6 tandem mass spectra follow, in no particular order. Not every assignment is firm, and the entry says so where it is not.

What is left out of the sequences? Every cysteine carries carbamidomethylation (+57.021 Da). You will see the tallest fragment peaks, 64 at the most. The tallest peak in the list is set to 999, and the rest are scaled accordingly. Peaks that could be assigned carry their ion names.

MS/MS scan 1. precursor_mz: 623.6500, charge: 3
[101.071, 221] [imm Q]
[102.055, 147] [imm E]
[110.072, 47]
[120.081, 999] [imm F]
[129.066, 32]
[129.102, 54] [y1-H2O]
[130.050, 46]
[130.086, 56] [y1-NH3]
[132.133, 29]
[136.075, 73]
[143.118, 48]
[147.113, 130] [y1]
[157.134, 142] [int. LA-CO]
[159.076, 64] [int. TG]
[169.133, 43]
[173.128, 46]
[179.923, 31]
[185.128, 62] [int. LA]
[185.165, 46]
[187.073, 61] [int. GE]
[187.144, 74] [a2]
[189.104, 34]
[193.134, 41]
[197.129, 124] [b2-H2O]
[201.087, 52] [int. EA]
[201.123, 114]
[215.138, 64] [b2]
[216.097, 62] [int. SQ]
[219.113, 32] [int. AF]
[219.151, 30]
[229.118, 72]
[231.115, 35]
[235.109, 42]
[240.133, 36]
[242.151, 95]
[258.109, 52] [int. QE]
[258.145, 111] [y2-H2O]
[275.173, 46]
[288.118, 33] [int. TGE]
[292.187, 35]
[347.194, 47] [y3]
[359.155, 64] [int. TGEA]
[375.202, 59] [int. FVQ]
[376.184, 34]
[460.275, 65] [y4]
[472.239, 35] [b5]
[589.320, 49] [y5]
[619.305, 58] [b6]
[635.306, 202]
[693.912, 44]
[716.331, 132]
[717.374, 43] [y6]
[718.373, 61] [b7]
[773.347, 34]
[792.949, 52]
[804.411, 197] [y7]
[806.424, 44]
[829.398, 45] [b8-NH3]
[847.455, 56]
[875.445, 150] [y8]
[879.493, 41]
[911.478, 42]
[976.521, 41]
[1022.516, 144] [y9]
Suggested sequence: ITGEAFVQFASQELAEK isolated at M+1 [0.45] or ITGEAFVQ[Deamidated]FASQELAEK [0.45]
Deamidation and a 13C precursor both add about 1 Da.
From protein: Heterogeneous nuclear ribonucleoprotein F (HNRNPF, P52597) | Taxon: Homo sapiens

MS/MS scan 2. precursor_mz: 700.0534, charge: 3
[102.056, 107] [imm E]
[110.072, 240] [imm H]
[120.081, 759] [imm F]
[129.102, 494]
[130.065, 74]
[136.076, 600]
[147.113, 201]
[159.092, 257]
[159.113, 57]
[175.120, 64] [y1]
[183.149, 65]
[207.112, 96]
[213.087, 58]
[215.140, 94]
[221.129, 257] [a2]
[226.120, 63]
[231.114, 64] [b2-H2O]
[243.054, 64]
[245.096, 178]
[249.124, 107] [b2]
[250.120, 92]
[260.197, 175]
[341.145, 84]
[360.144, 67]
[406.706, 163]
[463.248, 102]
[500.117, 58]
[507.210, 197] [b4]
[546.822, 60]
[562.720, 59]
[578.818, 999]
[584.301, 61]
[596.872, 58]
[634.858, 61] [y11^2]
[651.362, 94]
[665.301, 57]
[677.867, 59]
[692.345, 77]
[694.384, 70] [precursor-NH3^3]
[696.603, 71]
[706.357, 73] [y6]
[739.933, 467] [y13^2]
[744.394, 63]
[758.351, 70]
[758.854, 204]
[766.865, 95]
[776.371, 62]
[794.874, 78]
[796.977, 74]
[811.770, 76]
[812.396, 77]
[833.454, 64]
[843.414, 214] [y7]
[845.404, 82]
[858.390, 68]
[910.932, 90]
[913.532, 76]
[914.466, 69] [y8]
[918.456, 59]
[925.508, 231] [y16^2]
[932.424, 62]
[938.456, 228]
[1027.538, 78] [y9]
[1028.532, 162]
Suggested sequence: FTEEIPLKILAHNNFVGR [0.99]
Modifications: none | Formula: C97H152N26O26 | Mass error: +0.6 ppm | From protein: Insulin-like growth factor 2 mRNA-binding protein 3 (IGF2BP3, O00425) | Taxon: Homo sapiens | Order not shown by the fragments: F1-T2, P6-L7, K8-I9, N13-G17

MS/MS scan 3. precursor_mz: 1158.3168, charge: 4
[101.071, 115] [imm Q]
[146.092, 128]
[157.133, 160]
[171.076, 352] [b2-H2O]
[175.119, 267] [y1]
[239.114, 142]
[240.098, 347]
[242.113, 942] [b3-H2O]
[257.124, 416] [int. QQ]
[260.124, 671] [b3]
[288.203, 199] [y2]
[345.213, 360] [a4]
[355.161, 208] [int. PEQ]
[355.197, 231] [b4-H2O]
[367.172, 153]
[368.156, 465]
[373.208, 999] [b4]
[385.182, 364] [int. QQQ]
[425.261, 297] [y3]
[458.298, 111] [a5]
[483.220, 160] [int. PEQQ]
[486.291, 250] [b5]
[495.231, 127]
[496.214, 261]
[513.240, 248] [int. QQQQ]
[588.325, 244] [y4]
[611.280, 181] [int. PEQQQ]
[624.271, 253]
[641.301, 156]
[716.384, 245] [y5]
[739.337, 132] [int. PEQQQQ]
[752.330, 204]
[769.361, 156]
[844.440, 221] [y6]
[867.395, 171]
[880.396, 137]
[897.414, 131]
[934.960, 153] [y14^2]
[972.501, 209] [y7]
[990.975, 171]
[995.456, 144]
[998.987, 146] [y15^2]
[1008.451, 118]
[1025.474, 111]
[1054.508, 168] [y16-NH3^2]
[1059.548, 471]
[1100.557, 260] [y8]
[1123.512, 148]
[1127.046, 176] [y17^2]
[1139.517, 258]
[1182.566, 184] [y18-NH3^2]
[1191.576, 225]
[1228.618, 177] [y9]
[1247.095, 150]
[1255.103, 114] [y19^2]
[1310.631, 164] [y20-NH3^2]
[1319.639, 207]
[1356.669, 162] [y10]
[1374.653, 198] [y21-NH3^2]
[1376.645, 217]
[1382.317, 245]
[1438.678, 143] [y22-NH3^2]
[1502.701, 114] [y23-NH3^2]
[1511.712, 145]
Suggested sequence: STAILPEQQQQQQQQQQQQQQQQQQQQQQQQQQYHIR isolated at M+1 [0.50] or STAILPEQQQQQQQQQQQ[Deamidated]QQQQQQQQQQQQQQQYHIR [0.15] or STAILPEQQQQQQQQ[Deamidated]QQQQQQQQQQQQQQQQQQYHIR [0.05] or STAILPEQQQQQQQQQ[Deamidated]QQQQQQQQQQQQQQQQQYHIR [0.05]

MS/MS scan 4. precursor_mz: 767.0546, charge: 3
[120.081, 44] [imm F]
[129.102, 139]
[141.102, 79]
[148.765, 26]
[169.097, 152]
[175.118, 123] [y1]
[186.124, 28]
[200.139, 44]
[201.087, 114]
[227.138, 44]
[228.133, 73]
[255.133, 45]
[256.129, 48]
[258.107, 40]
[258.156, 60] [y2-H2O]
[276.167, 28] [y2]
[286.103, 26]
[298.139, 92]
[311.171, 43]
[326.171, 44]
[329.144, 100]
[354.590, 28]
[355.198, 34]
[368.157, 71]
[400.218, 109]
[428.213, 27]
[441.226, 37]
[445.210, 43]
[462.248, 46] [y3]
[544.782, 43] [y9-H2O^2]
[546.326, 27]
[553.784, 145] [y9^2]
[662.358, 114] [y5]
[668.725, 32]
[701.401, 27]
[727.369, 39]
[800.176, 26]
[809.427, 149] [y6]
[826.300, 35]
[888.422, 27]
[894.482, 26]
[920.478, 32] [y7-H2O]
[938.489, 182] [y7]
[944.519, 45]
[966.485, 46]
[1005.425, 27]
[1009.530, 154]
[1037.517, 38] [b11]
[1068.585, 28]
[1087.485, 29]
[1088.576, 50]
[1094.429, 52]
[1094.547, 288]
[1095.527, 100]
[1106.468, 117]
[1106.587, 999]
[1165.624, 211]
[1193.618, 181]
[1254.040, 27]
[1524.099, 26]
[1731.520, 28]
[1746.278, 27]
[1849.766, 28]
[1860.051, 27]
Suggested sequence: [Acetyl]-AGGPGLERGEAGVPAEFSIWTR [0.90]
Modifications: acetylation on the N-terminus | Formula: C102H155N29O32 | Mass error: +1.2 ppm | From protein: Filamin-B (FLNB, O75369) | Taxon: Homo sapiens | Order not shown by the fragments: A1-A11, G12-V13, P14-A15, S18-I19

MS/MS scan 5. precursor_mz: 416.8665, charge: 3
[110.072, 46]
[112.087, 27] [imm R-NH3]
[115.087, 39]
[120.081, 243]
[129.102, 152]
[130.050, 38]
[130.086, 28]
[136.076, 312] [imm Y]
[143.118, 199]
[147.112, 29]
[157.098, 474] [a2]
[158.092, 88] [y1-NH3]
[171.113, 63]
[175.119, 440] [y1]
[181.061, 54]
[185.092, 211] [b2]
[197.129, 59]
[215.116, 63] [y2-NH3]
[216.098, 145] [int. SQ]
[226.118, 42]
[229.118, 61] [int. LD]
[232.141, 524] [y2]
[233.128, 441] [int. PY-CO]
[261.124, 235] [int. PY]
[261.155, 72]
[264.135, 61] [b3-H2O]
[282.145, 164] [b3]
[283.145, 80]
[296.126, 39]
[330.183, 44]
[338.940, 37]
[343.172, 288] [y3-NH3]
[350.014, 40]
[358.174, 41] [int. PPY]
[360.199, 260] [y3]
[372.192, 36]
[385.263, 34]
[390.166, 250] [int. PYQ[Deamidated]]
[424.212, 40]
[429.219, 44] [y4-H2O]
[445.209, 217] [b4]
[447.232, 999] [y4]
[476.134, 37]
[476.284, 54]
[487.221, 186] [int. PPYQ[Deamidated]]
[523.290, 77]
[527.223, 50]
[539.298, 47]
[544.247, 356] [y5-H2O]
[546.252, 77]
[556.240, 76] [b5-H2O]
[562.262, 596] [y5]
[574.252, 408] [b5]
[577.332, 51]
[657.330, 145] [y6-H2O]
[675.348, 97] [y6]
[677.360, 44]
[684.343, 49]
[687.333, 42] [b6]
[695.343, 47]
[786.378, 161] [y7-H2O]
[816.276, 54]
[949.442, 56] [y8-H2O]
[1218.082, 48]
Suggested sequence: SPPYQ[Deamidated]LDSQGR [0.99]
Modifications: deamidation on Q5 | Formula: C53H81N15O20 | Mass error: -0.4 ppm | From protein: Basal cell adhesion molecule (BCAM, P50895) | Taxon: Homo sapiens | Order not shown by the fragments: S1-P2

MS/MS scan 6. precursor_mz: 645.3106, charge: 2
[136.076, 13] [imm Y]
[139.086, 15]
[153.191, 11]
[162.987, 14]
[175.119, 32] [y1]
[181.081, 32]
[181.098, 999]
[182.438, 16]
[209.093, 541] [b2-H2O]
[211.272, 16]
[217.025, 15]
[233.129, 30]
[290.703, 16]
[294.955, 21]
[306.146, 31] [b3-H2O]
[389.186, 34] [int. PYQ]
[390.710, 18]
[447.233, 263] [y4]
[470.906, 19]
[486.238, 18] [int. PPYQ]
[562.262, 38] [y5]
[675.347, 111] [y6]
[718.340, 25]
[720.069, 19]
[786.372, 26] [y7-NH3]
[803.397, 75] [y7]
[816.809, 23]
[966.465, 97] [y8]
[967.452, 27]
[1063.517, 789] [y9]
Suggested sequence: [Acetyl]-SPPYQLDSQGR [0.99]
Modifications: acetylation on the N-terminus | Formula: C55H84N16O20 | Mass error: +1.4 ppm | From protein: Basal cell adhesion molecule (BCAM, P50895) | Taxon: Homo sapiens | Order not shown by the fragments: S1-P2, S8-G10

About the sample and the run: The sample derives from Homo sapiens. Digestion of the proteins employed trypsin. Fragmentation was carried out by HCD.